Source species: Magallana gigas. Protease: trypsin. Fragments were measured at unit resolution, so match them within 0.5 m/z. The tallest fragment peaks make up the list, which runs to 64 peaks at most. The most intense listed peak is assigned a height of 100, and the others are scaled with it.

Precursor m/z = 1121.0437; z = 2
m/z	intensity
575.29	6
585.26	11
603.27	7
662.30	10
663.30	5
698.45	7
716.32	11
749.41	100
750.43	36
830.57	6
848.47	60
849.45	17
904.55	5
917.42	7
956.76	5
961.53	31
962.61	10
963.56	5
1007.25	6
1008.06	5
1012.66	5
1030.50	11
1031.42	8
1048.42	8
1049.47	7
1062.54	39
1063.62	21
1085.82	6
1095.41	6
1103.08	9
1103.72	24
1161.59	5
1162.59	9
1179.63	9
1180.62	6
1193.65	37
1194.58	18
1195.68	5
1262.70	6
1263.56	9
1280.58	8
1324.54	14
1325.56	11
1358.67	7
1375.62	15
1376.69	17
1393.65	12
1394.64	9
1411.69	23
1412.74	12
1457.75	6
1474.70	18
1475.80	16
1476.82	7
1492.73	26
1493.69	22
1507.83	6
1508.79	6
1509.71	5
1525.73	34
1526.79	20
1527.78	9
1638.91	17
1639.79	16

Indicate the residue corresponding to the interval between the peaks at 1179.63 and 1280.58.
That is a gap of 100.95, so it matches threonine (T) (residue mass 101.05).

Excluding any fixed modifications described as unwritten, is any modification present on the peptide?
No, nothing to report.

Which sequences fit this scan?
{"DLTSWINSMMTLVSSDELAK": "secure, 99%"}

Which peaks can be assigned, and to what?
  585.26 b_5-H2O
  603.27 b_5
  662.30 y_6
  663.30 y_6 13C
  698.45 b_6-H2O
  716.32 b_6
  749.41 y_7
  750.43 y_7 13C
  848.47 y_8
  849.45 y_8 13C
  917.42 b_8
  961.53 y_9
  962.61 y_9 13C
  1030.50 b_9-H2O
  1048.42 b_9
  1062.54 y_10
  1063.62 y_10 13C
  1161.59 b_10-H2O
  1162.59 b_10-NH3
  1179.63 b_10
  1180.62 b_10 13C
  1193.65 y_11
  1194.58 y_11 13C
  1262.70 b_11-H2O
  1263.56 b_11-NH3
  1280.58 b_11
  1324.54 y_12
  1325.56 y_12 13C
  1375.62 b_12-H2O
  1376.69 b_12-NH3
  1393.65 b_12
  1411.69 y_13
  1412.74 y_13 13C
  1474.70 b_13-H2O
  1475.80 b_13-H2O 13C
  1492.73 b_13
  1493.69 b_13 13C
  1507.83 y_14-H2O
  1508.79 y_14-NH3
  1509.71 y_14-NH3 13C
  1525.73 y_14
  1526.79 y_14 13C
  1638.91 y_15
  1639.79 y_15 13C

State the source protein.
Spectrin alpha chain (CGI_10025721, K1R401), residues 1307 to 1326; it is shared, with other genes numbering 3.